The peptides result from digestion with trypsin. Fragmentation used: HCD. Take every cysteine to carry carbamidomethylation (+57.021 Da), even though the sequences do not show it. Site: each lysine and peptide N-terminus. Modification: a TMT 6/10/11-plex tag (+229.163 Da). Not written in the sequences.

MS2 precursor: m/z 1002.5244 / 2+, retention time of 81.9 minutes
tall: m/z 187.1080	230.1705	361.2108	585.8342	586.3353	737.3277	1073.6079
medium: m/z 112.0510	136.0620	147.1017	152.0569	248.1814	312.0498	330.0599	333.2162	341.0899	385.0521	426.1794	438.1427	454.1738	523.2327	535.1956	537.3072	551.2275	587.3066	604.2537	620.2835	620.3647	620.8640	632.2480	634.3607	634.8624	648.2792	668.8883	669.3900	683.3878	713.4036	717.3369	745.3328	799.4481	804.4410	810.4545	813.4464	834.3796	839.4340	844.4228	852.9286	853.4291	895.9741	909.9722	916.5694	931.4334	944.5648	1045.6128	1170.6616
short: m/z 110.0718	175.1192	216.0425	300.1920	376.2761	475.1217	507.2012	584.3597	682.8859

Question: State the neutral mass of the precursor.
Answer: 2003.034 Da [(m/z − 1.00728) × 2].

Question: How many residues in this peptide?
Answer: 13 amino acid residues.

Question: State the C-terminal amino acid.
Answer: Alanine, written A.

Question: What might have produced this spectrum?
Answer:
- MPEKEPPPPY(+79.97)LPA, probability 0.99

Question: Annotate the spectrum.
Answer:
187.1080 y2
586.3353 b6++ isotope
230.1705 whole tag
1073.6079 b5
585.8342 b6++
361.2108 b1
737.3277 y6
438.1427 int. PPY(+79.97)
551.2275 int. PPY(+79.97)L
634.3607 b7++
1170.6616 b6
931.4334 y8
713.4036 int. PEKE
944.5648 b4
632.2480 int. PPPPY(+79.97)
333.2162 a1
1045.6128 a5
810.4545 int. PEKEP
745.3328 int. PPPPY(+79.97)L
648.2792 int. PPPY(+79.97)L
852.9286 b10++
916.5694 a4
535.1956 int. PPPY(+79.97)
834.3796 y7
454.1738 int. PY(+79.97)L
587.3066 b3
844.4228 b10-NH3++
216.0425 imm Y(ph)
682.8859 b8++
300.1920 y3
584.3597 int. PEK

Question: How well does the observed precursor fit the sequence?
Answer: m/z (calc) = 1002.5195; error = +4.9 ppm.

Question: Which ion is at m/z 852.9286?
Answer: The peak at m/z 852.9286 is b10++: the first 10 residues (MPEKEPPPPY), charge 2+.

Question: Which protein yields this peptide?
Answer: Lysosomal-associated transmembrane protein 4A (LAPTM4A, Q15012), residues 221 to 233.

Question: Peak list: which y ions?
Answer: y2, y3, y6, y7 and y8.